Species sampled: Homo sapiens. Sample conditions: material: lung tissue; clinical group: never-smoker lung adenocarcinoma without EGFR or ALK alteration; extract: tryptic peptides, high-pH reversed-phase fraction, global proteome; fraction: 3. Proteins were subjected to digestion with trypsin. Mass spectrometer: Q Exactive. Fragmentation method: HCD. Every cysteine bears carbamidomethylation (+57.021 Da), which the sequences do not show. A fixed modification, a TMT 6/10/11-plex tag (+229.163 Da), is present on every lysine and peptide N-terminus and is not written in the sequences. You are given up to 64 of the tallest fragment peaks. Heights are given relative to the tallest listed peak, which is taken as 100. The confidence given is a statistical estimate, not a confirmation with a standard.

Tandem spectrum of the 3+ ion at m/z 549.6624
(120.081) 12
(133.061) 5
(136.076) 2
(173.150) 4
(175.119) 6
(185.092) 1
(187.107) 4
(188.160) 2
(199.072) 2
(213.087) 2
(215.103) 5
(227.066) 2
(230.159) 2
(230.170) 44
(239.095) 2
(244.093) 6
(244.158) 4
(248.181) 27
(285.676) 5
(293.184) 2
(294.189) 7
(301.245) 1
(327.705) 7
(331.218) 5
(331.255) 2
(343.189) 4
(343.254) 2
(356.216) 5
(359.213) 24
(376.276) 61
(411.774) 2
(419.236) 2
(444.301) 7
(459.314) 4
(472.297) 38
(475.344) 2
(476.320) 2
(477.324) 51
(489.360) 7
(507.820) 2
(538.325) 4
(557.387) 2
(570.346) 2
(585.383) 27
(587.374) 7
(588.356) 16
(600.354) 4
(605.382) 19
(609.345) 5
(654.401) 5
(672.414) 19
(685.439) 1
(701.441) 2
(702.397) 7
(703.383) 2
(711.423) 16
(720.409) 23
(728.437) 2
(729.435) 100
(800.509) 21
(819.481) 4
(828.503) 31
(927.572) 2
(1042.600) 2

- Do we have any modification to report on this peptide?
  None to report.

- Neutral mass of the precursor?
  1645.965 Da, i.e. (m/z − 1.00728) × 3.

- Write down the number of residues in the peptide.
  Residue count: 11.

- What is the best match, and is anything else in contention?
  1) ELLSGVVDQTK (secure, 99%)

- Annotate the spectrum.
  376.276,y1
477.324,y2
605.382,y3
720.409,y4
819.481,y5
359.213,b1
472.297,b2
585.383,b3
672.414,b4
729.435,b5
828.503,b6
927.572,b7
1042.600,b8
459.314,y2-H2O
230.159,y2-H2O++
587.374,y3-H2O
294.189,y3-H2O++
702.397,y4-H2O
703.383,y4-NH3
654.401,b4-H2O
711.423,b5-H2O
331.218,a1
444.301,a2
557.387,a3
701.441,a5
800.509,a6
187.107,int VD-CO
215.103,int VD
244.093,int DQ
230.170,intact tag

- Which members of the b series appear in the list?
  b1, b2, b3, b4, b5, b6, b7 and b8.

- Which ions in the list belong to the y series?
  y1, y2, y3, y4 and y5.